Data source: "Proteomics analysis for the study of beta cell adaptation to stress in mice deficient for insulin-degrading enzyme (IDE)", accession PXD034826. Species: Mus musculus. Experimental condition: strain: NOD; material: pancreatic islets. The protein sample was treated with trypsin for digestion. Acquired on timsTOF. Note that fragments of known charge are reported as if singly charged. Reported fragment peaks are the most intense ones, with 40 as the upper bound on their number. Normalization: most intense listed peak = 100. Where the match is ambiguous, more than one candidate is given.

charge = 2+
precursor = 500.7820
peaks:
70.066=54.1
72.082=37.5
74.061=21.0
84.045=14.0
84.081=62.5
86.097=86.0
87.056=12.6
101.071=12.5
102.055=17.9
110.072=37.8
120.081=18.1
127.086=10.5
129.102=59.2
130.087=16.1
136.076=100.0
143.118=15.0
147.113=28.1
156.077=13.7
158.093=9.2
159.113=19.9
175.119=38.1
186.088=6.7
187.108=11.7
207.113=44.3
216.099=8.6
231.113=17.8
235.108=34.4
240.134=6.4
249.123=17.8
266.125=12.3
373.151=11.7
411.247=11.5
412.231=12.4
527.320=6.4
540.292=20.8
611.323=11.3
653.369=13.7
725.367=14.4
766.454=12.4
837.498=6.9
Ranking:
1. YALIQHQK (99%)
Modified residues: none | Molecular formula: C46H73N13O12 | Monoisotopic mass: 999.5502 Da | Error: -0.7 ppm | Intensity explained: 59% | Cleavages seen: 6 of 7 | Source protein: Transcriptional repressor CTCF (Ctcf, Q61164) | Position in protein: 480-487
Annotation: 84.045 imm. Q-NH3, 84.081 imm. K-NH3, 86.097 imm. L/I, 101.071 imm. Q, 110.072 imm. H, 129.102 y1-H2O+, 130.087 y1-NH3+, 136.076 imm. Y, 147.113 y1+, 207.113 a2+, 235.108 b2+, 266.125 int QH, 412.231 y3+, 540.292 y4+, 653.369 y5+, 766.454 y6+, 837.498 y7+